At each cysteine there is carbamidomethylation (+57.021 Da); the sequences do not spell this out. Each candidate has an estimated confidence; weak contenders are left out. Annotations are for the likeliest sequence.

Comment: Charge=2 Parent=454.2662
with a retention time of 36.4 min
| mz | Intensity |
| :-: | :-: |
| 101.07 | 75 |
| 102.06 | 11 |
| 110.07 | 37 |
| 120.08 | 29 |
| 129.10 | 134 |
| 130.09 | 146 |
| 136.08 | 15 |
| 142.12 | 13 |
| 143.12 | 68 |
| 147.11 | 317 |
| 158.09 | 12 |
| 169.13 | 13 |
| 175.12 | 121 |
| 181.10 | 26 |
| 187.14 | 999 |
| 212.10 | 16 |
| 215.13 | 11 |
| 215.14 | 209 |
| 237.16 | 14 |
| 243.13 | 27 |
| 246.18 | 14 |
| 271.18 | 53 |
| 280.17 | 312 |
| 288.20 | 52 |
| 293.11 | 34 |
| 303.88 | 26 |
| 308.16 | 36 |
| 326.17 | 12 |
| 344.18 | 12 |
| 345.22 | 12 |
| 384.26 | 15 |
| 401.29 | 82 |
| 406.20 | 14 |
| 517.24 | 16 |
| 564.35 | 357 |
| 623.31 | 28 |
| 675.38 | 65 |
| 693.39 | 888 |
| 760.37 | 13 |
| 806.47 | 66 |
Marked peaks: 175.12 = y1; 288.20 = y2; 401.29 = y3; 564.35 = y4; 693.39 = y5; 806.47 = y6; 215.14 = b2; 344.18 = b3; 158.09 = y1-NH3; 271.18 = y2-NH3; 384.26 = y3-NH3; 675.38 = y5-H2O; 326.17 = b3-H2O; 187.14 = a2; 243.13 = int(LE); 293.11 = int(EY); 406.20 = int(LEY); 102.06 = immonium E; 136.08 = immonium Y
Peptide call: TLEYLIR
How sure: 50%
Lower-ranked matches: TLEYLLR (50%)
The I/L forms fit the peaks equally well.
Measured neutral mass: 906.518 Da

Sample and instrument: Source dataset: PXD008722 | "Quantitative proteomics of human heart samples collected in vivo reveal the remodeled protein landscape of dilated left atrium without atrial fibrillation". Species: Homo sapiens. Conditions of this sample: material: right atrium biopsy; clinical group: mitral valve regurgitation; fraction: 9. Proteins were proteolysed with trypsin. Instrument: Q Exactive, HCD.